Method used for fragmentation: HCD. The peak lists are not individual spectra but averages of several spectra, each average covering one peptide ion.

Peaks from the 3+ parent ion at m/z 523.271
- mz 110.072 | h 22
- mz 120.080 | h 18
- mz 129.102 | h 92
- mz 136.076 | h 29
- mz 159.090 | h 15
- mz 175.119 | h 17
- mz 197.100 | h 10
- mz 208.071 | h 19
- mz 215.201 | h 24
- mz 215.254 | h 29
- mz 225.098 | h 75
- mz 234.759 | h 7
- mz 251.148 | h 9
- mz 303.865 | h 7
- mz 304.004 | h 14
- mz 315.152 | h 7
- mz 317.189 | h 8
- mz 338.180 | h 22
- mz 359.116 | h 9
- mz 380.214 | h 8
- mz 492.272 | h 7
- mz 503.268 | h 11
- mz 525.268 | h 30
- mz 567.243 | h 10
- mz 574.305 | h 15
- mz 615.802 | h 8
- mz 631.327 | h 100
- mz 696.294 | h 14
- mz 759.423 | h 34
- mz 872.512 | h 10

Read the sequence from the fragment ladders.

Precursor m/z 523.271, charge 3+, neutral mass 1566.791 Da.

From a start of water plus a proton (19.018), the y ions read from the C-terminal end:
y1 175.119: +156.101 = R
y3 317.189: +142.070 = possibly A + A
y4 503.268: +186.079 = W
y5 574.305: +71.037 = A
y6 631.327: +57.022 = G
y7 759.423: +128.096 = K
y8 872.512: +113.089 = L/I
Gap between the last y ion and the whole peptide (MH+): 695.29 = a gap, not read here

b series, N-terminal end first, starting from the mass of a proton (1.007):
b2 225.098: +224.091 = tentatively H + S, order unknown
b3 338.180: +113.082 = L/I
b5 567.243: +229.063 = tentatively D + N, order unknown
b6 696.294: +129.051 = E

That gives [gap 224.091]L[gap 229.063]ELKGAW[gap 142.070]R; these steps do not settle the rest. Mass does not tell L from I, so L stands for either.

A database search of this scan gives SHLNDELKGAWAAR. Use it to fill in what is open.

224.091: SH, 224.091 by calculation
229.063: ND, 229.070 by calculation
142.070: AA, 142.074 by calculation
Calculated mass 1566.790 Da; observed 1566.791 Da.

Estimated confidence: secure, 99%
Peak identities: 175.119: y1+; 317.189: y3+; 503.268: y4+; 574.305: y5+; 631.327: y6+; 759.423: y7+; 380.214: y7++; 872.512: y8+; 615.802: y11++; 225.098: b2+; 338.180: b3+; 567.243: b5+; 696.294: b6+; 492.272: y9-H2O++; 197.100: a2+; 251.148: HL internal; 359.116: NDE internal; 110.072: immonium H; 159.090: immonium W